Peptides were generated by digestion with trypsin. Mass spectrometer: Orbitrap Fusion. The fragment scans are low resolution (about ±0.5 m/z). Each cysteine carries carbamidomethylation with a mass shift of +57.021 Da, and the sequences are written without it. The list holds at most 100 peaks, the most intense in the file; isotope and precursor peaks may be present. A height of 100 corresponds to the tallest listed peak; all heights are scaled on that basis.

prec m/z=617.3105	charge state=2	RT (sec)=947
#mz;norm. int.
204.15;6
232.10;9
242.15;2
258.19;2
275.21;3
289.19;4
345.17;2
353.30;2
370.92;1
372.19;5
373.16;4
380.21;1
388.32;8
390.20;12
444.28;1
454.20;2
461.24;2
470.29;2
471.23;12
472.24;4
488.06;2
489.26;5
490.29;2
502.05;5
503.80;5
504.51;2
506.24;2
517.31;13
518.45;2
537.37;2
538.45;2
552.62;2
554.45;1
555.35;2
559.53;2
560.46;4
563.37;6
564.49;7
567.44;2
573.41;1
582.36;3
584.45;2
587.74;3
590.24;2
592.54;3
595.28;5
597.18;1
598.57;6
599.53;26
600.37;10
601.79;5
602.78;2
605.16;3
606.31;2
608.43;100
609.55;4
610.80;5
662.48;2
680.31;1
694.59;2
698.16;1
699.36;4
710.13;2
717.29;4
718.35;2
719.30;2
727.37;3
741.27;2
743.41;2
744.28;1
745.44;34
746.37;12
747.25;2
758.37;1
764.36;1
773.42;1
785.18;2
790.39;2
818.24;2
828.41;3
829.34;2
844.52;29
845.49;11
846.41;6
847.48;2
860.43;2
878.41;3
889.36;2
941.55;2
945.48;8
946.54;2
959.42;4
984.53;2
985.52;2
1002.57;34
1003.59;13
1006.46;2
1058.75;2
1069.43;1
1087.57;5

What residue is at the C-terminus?
It is lysine (K).

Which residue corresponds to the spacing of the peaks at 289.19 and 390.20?
The match is threonine (T): gap 101.01, residue mass 101.05.

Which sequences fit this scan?
CAGTVEVEIQK
How sure: 0.99

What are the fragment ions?
- 275.21: y2
- 388.32: y3
- 517.31: y4
- 745.44: y6
- 844.52: y7
- 945.48: y8
- 1002.57: y9
- 232.10: b2
- 289.19: b3
- 390.20: b4
- 489.26: b5
- 717.29: b7
- 846.41: b8
- 959.42: b9
- 1087.57: b10
- 258.19: y2-NH3
- 727.37: y6-H2O
- 984.53: y9-H2O
- 372.19: b4-H2O
- 471.23: b5-H2O
- 699.36: b7-H2O
- 828.41: b8-H2O
- 941.55: b9-H2O
- 204.15: a2
- 461.24: a5
- 608.43: p-H2O^2+
- 472.24: b5-H2O isotope
- 490.29: b5 isotope
- 518.45: y4 isotope
- 718.35: b7 isotope
- 746.37: y6 isotope
- 829.34: b8-H2O isotope
- 845.49: y7 isotope
- 847.48: b8 isotope
- 946.54: y8 isotope
- 1003.59: y9 isotope

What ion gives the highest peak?
For m/z 608.43, the assignment is p-H2O^2+: the whole peptide after loss of water.

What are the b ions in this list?
b2, b3, b4, b5, b7, b8, b9 and b10.

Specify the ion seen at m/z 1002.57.
At m/z 1002.57: y9, corresponding to the last 9 residues (GTVEVEIQK), charge 1+.